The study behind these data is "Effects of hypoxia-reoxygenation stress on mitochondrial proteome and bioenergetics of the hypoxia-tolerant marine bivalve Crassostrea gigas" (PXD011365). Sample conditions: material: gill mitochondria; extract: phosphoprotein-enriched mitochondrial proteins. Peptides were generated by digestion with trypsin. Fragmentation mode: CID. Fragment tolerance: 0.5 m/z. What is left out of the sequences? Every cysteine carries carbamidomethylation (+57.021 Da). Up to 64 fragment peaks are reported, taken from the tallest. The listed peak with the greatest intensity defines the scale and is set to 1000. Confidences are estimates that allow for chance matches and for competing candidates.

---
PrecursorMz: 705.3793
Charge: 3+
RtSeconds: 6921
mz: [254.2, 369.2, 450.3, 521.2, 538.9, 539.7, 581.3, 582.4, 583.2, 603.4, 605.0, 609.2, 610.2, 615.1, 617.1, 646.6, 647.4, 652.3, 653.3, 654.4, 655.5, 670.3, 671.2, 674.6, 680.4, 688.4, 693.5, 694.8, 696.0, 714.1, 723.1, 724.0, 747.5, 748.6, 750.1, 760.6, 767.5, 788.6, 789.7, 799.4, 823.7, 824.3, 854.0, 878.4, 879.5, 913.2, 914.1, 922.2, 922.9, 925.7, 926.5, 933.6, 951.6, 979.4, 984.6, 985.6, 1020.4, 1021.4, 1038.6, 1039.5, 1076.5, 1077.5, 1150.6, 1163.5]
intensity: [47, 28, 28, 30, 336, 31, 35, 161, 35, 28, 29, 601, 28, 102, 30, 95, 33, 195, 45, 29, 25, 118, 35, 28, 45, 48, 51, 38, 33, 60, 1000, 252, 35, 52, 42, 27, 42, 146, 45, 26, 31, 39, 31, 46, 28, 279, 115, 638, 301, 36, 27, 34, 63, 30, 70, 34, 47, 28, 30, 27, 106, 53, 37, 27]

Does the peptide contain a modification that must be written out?
No, none.

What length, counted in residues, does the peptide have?
Residues: 21.

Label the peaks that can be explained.
ion	m/z
y7	747.5
y9 +TM	979.4
y10 +P	1076.5
y10 2+	538.9
y11 +S	1163.5
y11 2+	582.4
y14 2+ +PAL	723.1
y15 2+ +M	788.6
y18 2+ +PVA	922.2
b4	369.2
b7 +VAM	670.3
b8 +P	767.5
b10 +AL	951.6
b11 +S	1038.6
b16 2+	799.4
b20 2+	984.6
y18-H2O 2+	913.2
b5-H2O	450.3
b6-H2O	521.2
b7-H2O	652.3
b7-H2O iso1	653.3
b7 iso1	671.2
y10 iso1	1077.5

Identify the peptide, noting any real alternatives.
{"ASIPVAMPALSPTMTEGTIVK": 0.99}

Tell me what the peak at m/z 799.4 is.
Peak at m/z 799.4, assigned b16 2+: the first 16 residues (ASIPVAMPALSPTMTE), charge 2+.